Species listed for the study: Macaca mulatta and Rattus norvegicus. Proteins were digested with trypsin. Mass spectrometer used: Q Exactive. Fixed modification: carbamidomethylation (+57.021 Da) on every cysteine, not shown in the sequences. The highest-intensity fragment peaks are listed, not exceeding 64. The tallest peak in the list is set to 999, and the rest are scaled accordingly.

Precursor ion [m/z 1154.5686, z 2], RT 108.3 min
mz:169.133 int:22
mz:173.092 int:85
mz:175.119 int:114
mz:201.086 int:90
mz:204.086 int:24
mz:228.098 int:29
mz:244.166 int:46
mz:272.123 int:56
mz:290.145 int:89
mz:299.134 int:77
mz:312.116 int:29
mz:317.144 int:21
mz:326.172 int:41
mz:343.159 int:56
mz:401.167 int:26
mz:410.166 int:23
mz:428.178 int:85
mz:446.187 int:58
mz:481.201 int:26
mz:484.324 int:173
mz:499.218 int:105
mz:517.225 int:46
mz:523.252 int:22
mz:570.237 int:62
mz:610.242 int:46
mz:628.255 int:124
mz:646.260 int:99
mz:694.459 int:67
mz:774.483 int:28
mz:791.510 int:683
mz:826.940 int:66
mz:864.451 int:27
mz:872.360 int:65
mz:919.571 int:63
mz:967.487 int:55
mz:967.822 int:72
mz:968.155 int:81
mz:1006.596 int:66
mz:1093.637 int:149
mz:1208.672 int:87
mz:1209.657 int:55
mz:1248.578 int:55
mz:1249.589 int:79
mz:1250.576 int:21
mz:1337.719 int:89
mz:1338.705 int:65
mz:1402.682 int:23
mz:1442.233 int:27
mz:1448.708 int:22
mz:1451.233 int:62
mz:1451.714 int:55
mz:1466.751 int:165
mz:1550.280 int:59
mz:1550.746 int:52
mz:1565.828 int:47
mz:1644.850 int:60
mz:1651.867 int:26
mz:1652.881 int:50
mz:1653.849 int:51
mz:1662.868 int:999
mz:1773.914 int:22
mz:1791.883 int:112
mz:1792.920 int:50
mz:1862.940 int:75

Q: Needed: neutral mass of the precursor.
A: 2307.123 Da. Working: subtract the proton mass 1.00728 from the m/z, then multiply by 2.

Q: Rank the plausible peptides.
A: SGTAEAEPVEEDSSQPPLPLVR - 0.99

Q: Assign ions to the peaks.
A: TA internal = 173.092; y1 = 175.119; AE internal = 201.086; b3-H2O = 228.098; AEA internal = 272.123; b4-H2O = 299.134; b4 = 317.144; EPV internal = 326.172; AEAE internal = 401.167; b5-H2O = 428.178; b5 = 446.187; y4 = 484.324; b6-H2O = 499.218; b6 = 517.225; PVEED internal = 570.237; b7-H2O = 628.255; b7 = 646.260; y6 = 694.459; y7-NH3 = 774.483; y7 = 791.510; y8 = 919.571; y9 = 1006.596; y10 = 1093.637; y11 = 1208.672; y12 = 1337.719; y13 = 1466.751; y14 = 1565.828; y15-H2O = 1644.850; y15 = 1662.868; y16-H2O = 1773.914; y16 = 1791.883; y17 = 1862.940

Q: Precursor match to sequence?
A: Error in ppm: -0.2 (calculated m/z 1154.5688).

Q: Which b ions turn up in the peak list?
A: b4, b5, b6 and b7.

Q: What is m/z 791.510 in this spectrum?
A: The peak at m/z 791.510 is assigned to y7, which represents the last 7 residues (PPLPLVR), charge 1+.